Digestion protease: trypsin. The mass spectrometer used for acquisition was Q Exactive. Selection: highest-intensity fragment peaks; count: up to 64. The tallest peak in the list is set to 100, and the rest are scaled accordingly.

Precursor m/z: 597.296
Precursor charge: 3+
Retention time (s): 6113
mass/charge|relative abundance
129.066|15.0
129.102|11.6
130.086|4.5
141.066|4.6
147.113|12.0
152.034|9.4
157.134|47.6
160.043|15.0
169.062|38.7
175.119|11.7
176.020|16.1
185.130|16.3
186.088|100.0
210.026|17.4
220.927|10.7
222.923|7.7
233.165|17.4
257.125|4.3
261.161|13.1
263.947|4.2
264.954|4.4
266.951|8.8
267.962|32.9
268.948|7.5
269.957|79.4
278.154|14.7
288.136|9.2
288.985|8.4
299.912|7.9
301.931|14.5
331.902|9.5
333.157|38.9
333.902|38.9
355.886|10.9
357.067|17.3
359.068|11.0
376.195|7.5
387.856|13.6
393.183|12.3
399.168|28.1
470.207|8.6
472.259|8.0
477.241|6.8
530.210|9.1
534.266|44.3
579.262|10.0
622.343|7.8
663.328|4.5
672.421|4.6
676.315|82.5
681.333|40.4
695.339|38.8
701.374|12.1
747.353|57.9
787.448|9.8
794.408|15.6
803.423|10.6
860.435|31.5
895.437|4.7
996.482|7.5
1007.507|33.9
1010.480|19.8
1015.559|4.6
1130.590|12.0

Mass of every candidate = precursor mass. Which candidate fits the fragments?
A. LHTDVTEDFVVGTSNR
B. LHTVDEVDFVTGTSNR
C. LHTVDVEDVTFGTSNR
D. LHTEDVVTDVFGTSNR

Option: D; peptide: LHTEDVVTDVFGTSNR. Matching the b and y ions to the spectrum gives 4 for A, 7 for B, 7 for C and 9 for D.

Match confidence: firm, 99%
Peak annotations: {"y1 +R": 175.119, "y3 +SN": 376.195, "y4 +T": 477.241, "y5 +G": 534.266, "y6 +F": 681.333, "y9 +TDV": 996.482, "b6": 695.339, "b7 +V": 794.408, "b9 +TD": 1010.480, "y6-H2O": 663.328, "precursor^2": 895.437}
Likely interfering peptide: GQFLAPWDMK, 2+, precursor 596.79. Ions: y1 147.113, b2 186.088, y2 278.154, b3 333.157, y3 393.183, y4 579.262, y5 676.315, y6 747.353, y7 860.435, y8 1007.507